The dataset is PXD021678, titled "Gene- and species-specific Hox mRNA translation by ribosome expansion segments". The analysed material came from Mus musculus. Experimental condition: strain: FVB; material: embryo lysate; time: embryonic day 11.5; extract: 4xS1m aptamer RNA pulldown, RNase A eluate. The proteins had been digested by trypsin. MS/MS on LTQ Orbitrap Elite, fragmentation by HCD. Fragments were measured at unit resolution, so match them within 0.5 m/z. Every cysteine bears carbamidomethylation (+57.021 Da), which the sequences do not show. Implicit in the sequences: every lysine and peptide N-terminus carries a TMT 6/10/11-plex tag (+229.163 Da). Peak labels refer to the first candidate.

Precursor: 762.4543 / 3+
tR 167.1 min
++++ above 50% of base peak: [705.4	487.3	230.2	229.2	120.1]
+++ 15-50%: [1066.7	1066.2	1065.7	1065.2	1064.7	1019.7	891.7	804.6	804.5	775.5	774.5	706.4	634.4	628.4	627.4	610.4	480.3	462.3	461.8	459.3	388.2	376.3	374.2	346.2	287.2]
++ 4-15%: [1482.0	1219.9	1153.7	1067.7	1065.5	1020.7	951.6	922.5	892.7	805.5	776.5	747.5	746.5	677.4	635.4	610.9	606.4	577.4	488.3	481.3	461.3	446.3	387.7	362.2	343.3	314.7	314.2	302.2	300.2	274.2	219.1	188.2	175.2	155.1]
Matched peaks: 705.4: b5+ | 120.1: F immonium | 487.3: b3+ | 634.4: b4+ | 374.2: b2+ | 376.3: y1+ | 459.3: a3+ | 891.7: y4+ | 706.4: b5+ 13C | 1019.7: y5+ | 287.2: b1+ | 804.6: y3+ | 610.4: y7++ | 346.2: a2+ | 1482.0: y9+ or b12+ | 635.4: b4+ 13C | 1153.7: b9+ | 892.7: y4+ 13C | 606.4: a4+ | 1020.7: y5+ 13C | 488.3: b3+ 13C | 677.4: a5+ | 951.6: b7+ | 805.5: y3+ 13C | 1219.9: y7+ | 577.4: b9++
Sequence: GSIFAVFDSIQSAKK
P(correct): 99%
Modified residues: only the fixed ones; Formula: C97[13C]12H176N21[15N]3O28; Error: +0.5 ppm; Bond coverage: 12 of 14; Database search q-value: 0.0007; Measured neutral mass: 2284.341 Da; Residues the ladder does not order: V6-F7, A13-K14